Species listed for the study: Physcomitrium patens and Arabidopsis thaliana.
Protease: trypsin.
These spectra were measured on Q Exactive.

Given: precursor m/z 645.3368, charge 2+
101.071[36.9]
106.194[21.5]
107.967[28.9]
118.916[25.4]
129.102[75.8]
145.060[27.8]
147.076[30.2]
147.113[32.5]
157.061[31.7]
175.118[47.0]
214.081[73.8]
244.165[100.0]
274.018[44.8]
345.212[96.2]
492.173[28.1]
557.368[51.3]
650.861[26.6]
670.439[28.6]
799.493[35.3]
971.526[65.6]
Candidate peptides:
1) GSSSGDEIVLTPK - 0.90
Modified residues: none; Error: +6.2 ppm; Bond coverage: 8 of 12; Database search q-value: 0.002; Observed mass: 1288.659 Da; Order taken from the database: G1-S2, G5-D6, V9-L10
Fragment annotation:
  129.102 y1-H2O
  145.060 b2
  147.113 y1
  214.081 b3-H2O
  244.165 y2
  345.212 y3
  557.368 y5
  670.439 y6
  799.493 y7
  971.526 y9